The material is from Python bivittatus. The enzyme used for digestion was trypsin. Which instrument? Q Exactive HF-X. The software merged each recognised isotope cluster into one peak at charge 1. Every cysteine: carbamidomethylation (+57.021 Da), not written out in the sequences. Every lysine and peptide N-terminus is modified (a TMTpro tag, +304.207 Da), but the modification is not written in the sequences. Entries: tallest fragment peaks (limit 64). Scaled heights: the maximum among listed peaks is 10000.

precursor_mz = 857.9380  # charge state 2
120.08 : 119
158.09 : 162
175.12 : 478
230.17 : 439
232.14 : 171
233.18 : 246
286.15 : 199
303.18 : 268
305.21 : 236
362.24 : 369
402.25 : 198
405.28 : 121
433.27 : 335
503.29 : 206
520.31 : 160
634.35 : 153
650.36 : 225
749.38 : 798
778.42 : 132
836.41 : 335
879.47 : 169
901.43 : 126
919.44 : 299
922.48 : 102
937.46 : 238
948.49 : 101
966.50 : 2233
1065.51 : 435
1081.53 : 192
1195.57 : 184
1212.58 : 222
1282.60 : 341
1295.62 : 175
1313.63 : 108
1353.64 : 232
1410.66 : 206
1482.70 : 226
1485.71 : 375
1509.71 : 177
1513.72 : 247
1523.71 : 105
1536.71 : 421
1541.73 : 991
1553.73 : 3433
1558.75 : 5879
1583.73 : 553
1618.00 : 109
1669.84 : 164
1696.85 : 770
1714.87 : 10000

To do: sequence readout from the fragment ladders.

In neutral form, the 2+ precursor at m/z 857.9380 has a mass of 1713.861 Da.

Series: y; read from: C-terminus; start: water plus a proton (19.018):
y1 175.12: +156.10 = R
y2 232.14: +57.02 = G
y3 303.18: +71.04 = A
y4 402.25: +99.07 = V
y5 503.29: +101.04 = T
y6 650.36: +147.07 = F
y7 778.42: +128.06 = Q
y8 879.47: +101.05 = T
y9 966.50: +87.03 = S
y10 1081.53: +115.03 = D
y11 1195.57: +114.04 = N
y12 1282.60: +87.03 = S
y13 1353.64: +71.04 = A
MH+ - last y ion: 361.23 = G with the terminal +304.21

Stepping through the b ions from the N-terminus, beginning from a proton (1.007):
b1 362.24: +361.23 = G with the terminal +304.21
b2 433.27: +71.03 = A
b3 520.31: +87.04 = S
b4 634.35: +114.04 = N
b5 749.38: +115.03 = D
b6 836.41: +87.03 = S
b7 937.46: +101.05 = T
b8 1065.51: +128.05 = Q
b9 1212.58: +147.07 = F
b10 1313.63: +101.05 = T

The peptide in the match is GASNDSTQFTVAGR, at 1713.861 Da by calculation.

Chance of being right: 99%
Explained peaks: p = 1714.87; y(9) = 966.50; b(5) = 749.38; y(1) = 175.12; b(8) = 1065.51; b(1) = 362.24; y(12) = 1282.60; b(2) = 433.27; b(6) = 836.41; b(7)-18 = 919.44; y(3) = 303.18; b(7) = 937.46; tag ion = 305.21; y(13) = 1353.64; y(6) = 650.36; b(9) = 1212.58; y(5) = 503.29; y(3)-17 = 286.15; y(4) = 402.25; y(10) = 1081.53; y(11) = 1195.57; b(10)-18 = 1295.62; y(2) = 232.14; y(8) = 879.47; y(1)-17 = 158.09; b(3) = 520.31; b(4) = 634.35; y(7) = 778.42; a(2) = 405.28; F immonium = 120.08; b(10) = 1313.63; y(9)-18 = 948.49